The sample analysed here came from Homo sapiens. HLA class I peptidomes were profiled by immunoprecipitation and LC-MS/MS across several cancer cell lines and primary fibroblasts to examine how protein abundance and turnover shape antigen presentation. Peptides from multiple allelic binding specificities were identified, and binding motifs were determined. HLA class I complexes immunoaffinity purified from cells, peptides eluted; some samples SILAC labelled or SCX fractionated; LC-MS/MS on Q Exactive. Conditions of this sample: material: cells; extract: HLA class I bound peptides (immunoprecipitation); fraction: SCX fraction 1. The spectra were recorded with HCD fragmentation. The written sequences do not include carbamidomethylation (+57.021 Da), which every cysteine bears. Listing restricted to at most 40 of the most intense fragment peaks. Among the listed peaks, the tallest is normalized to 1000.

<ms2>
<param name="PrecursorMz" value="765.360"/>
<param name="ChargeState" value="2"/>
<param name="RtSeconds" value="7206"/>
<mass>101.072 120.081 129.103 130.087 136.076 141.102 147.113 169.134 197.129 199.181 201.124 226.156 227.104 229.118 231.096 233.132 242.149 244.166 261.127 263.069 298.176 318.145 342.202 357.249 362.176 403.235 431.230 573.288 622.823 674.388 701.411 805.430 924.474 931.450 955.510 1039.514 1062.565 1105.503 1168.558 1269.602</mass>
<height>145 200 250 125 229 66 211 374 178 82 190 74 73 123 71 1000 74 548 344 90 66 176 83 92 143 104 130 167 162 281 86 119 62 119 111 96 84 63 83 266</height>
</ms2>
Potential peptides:
  M[Oxidation]ITEDSYPGYIPK [99%]
Mods: oxidation on M1; Formula: C69H104N14O23S; Calculated mass: 1528.7119 Da; Protein's organism: Homo sapiens; Observed mass: 1528.705 Da
Peak labels:
  129.103 y1-H2O
  130.087 y1-NH3
  136.076 imm Y
  147.113 y1
  197.129 b2-CH4SO
  226.156 y2-H2O
  231.096 internal-TE
  233.132 a2
  244.166 y2
  261.127 b2
  298.176 b3-CH4SO
  318.145 internal-YPG
  357.249 y3
  362.176 b3
  431.230 internal-PGYI
  674.388 y6
  1039.514 y9
  1168.558 y10
  1269.602 y11